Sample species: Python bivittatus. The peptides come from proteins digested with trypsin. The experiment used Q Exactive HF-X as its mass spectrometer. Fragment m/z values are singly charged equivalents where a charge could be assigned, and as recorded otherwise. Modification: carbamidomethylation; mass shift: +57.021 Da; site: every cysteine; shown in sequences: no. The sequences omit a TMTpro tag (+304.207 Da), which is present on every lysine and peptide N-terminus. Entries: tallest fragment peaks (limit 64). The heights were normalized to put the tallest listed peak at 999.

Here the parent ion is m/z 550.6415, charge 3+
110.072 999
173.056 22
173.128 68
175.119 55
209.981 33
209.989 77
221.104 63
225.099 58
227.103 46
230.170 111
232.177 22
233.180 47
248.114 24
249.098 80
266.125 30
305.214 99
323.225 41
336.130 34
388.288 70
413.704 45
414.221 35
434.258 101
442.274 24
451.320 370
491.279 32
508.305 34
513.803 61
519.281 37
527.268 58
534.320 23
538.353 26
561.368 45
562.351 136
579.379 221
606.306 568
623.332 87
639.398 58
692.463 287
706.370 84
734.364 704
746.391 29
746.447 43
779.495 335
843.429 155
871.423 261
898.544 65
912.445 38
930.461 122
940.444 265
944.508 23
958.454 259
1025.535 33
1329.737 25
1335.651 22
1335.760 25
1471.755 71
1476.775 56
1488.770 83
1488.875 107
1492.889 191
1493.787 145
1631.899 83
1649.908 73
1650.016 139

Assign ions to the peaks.
| m/z | ion |
|---|---|
| 451.320 | y1 +K |
| 579.379 | y2 +Q |
| 692.463 | y3 +L |
| 779.495 | y4 +S |
| 434.258 | b1 +E |
| 491.279 | b2 +G |
| 606.306 | b3 +D |
| 734.364 | b4 +Q |
| 871.423 | b5 +H |
| 958.454 | b6 +S |
| 561.368 | y2-18 |
| 562.351 | y2-17 |
| 898.544 | y5-18 |
| 513.803 | y6-18^2 |
| 940.444 | b6-18 |
| 527.268 | b7-18^2 |
| 706.370 | a4 |
| 843.429 | a5 |
| 930.461 | a6 |
| 1649.908 | p |
| 173.056 | int. GD |
| 225.099 | int. HS |
| 266.125 | int. QH |
| 110.072 | imm. H |
| 305.214 | intact tag |

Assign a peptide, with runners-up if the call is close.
{"EGDQHSLQK": "99%"}

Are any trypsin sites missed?
There are none.

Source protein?
Neuroblastoma-amplified sequence (NBAS, A0A9F2KUJ8), residues 823 to 831.

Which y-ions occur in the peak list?
y1, y2, y3 and y4.

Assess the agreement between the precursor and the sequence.
Referenced to the computed m/z of 550.6416, the error is -0.2 ppm.